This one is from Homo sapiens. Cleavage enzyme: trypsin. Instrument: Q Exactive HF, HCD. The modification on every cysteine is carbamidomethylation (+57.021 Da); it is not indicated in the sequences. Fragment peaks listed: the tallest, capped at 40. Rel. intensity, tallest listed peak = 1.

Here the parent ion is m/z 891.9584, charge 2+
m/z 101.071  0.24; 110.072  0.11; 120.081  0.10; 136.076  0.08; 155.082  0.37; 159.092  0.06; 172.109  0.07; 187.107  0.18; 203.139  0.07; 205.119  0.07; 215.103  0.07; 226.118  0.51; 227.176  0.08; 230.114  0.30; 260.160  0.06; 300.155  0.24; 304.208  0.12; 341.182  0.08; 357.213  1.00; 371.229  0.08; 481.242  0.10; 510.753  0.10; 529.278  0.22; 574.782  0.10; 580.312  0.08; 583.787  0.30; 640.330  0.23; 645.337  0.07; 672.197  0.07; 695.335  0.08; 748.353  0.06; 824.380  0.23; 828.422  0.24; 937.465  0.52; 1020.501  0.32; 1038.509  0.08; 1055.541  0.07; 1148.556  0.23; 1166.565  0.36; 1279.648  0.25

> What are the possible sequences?
* ITHEVDELTQIIADVS | 99%

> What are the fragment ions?
y2 = 205.119, b4 = 481.242, b5 = 580.312, b6 = 695.335, b7 = 824.380, b8 = 937.465, b9 = 1038.509, b10 = 1166.565, b10^2+ = 583.787, b11 = 1279.648, b11^2+ = 640.330, y2-H2O = 187.107, b9-H2O = 1020.501, b9-H2O^2+ = 510.753, b10-H2O = 1148.556, b10-H2O^2+ = 574.782, VD internal = 215.103, II internal = 227.176, TQ internal = 230.114, IAD internal = 300.155, imm Q = 101.071, imm H = 110.072